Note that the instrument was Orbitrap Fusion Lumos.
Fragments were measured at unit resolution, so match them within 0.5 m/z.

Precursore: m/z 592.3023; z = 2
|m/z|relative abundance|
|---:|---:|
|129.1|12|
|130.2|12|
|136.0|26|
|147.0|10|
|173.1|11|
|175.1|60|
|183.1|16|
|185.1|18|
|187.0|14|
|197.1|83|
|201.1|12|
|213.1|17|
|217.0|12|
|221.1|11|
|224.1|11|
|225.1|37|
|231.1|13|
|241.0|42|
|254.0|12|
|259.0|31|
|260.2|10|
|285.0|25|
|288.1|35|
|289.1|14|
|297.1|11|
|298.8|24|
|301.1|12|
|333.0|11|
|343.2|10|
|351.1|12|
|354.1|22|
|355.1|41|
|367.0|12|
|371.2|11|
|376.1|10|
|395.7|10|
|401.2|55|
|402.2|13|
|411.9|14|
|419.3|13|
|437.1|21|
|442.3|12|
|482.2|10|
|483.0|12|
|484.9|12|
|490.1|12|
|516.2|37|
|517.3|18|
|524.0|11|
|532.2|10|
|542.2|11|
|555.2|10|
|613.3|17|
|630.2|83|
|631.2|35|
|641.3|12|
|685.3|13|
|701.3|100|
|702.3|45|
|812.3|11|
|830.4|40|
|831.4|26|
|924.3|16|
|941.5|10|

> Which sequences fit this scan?
(-nh3)-QLEEANDLLR
Probability correct: 99%
Other possibilities: none

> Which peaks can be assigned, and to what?
y1 = 175.1; a2 = 197.1; b2 = 225.1; y2 = 288.1; y6++ = 351.1; b3 = 354.1; y3 = 401.2; y3 13C = 402.2; b4 = 483.0; y4 = 516.2; y4 13C = 517.3; y5-NH3 = 613.3; y5 = 630.2; y5 13C = 631.2; y6 = 701.3; y6 13C = 702.3; y7 = 830.4; y7 13C = 831.4

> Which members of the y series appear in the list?
y1, y2, y3, y4, y5, y6 and y7.

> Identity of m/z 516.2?
The identity of the m/z 516.2 peak is y4: the last 4 residues (DLLR), charge 1+.

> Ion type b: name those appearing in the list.
b2, b3 and b4.